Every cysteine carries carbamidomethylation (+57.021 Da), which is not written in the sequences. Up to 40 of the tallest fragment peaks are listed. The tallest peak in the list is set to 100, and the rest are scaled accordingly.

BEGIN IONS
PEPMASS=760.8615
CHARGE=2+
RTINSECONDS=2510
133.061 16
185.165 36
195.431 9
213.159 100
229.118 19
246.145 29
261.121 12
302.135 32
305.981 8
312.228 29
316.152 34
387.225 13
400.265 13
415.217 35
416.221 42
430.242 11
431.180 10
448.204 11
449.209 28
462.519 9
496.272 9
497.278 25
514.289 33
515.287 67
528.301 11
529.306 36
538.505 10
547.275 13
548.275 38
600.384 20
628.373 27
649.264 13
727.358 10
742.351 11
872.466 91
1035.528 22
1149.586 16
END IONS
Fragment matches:
872.466 y7
1035.528 y8 +Y
1149.586 y9 +N
649.264 b6
Candidate peptides: {"DGAQNYPQCINIK": 0.90}
Modifications: only the fixed ones
Precursor error: -0.3 ppm
From protein: AA9 family lytic polysaccharide monooxygenase AA17 (AA17, Q2UGM5)
Residues: 191-203
Organism: Aspergillus oryzae
Measured neutral mass: 1519.708 Da
Order taken from the database: D1-Q4, P7-K13

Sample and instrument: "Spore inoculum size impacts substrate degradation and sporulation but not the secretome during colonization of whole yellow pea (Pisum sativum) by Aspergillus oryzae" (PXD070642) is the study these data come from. The study covers Lathyrus oleraceus and Aspergillus oryzae RIB40. The study asks how spore inoculum size affects solid-state fermentation of whole yellow pea by Aspergillus oryzae, grown for 7 days. Aqueous extracts of colonized peas from different inoculum sizes were compared by secretome proteomics, alongside enzyme assays, colonization, biomass loss and sporulation. The sample: material: aqueous extract of colonized pea; time: 7 days; medium: whole yellow pea (solid-state fermentation). Digested with trypsin. The experiment used Orbitrap Exploris 480 as its mass spectrometer.